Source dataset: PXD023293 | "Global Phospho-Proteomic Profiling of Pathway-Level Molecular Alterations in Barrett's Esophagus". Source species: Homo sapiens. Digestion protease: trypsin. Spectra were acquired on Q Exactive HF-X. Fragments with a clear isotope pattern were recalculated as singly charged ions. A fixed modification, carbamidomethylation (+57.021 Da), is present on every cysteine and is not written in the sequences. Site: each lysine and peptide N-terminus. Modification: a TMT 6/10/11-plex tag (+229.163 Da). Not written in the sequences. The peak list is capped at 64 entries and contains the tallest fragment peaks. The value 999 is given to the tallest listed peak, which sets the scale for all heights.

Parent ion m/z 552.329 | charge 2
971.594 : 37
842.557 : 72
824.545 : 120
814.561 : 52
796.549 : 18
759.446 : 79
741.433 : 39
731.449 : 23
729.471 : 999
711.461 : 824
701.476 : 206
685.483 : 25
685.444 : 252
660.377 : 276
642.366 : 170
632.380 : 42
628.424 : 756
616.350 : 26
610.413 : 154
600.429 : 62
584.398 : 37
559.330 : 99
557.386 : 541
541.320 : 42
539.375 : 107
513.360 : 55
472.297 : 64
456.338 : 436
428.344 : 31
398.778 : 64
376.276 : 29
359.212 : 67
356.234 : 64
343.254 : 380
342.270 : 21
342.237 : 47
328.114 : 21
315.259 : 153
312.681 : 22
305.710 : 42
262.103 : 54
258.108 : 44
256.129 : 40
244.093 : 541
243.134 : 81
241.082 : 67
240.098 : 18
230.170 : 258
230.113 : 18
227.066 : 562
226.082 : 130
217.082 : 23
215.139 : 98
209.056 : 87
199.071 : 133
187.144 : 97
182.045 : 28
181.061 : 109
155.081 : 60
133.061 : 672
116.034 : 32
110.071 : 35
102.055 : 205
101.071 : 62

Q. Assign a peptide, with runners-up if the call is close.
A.
1. ILTATIEN [almost certain]

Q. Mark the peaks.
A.
mz,ion
102.055,imm(E)
116.034,y1-NH3
133.061,y1
187.144,internal LT-CO
215.139,internal LT
230.170,tag ion
243.134,internal IE
244.093,y2-H2O
262.103,y2
315.259,a1
343.254,b1
428.344,a2
456.338,b2
539.375,b3-H2O
557.386,b3
600.429,a4
610.413,b4-H2O
628.424,b4
701.476,a5
711.461,b5-H2O
729.471,b5
814.561,a6
824.545,b6-H2O
842.557,b6
971.594,b7

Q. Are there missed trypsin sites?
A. None present.

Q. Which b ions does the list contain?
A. b1, b2, b3, b4, b5, b6 and b7.